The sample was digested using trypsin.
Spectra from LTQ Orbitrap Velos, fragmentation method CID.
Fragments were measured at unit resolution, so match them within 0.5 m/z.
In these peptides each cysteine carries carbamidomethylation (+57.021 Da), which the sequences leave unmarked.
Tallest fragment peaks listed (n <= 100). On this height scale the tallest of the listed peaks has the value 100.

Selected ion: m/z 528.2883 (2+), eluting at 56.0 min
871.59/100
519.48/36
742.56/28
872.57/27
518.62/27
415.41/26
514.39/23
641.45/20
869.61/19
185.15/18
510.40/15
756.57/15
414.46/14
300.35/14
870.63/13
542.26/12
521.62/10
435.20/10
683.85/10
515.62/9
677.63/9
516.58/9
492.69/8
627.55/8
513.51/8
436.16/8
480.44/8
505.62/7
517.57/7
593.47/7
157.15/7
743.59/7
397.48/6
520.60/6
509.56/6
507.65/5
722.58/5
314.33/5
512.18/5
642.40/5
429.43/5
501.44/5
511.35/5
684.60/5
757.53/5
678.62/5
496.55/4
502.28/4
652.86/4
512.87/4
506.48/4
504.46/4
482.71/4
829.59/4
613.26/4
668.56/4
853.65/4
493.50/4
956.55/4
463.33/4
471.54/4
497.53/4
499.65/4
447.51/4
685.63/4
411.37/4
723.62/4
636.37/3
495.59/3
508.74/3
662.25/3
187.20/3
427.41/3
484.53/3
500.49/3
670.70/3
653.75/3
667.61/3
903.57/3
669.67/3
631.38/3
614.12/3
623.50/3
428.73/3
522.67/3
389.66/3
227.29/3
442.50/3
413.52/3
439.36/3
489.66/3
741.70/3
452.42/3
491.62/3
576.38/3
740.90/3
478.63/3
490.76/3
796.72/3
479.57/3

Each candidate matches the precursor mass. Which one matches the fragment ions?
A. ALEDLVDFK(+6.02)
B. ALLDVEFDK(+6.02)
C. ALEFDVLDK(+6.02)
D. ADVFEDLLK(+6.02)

Which one? A, ALEDLVDFK(+6.02). Looking at matched b and y ions, we get 15 for A, 9 for B, 9 for C and 7 for D.

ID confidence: 99%
Peaks accounted for:
| m/z | ion |
|---|---|
| 185.15 | b2 |
| 300.35 | y2 |
| 314.33 | b3 |
| 411.37 | b4-H2O |
| 415.41 | y3 |
| 514.39 | y4 |
| 519.48 | p-H2O 2+ |
| 623.50 | b6-H2O |
| 627.55 | y5 |
| 641.45 | b6 |
| 642.40 | b6 iso1 |
| 742.56 | y6 |
| 743.59 | y6 iso1 |
| 756.57 | b7 |
| 757.53 | b7 iso1 |
| 871.59 | y7 |
| 872.57 | y7 iso1 |
| 903.57 | b8 |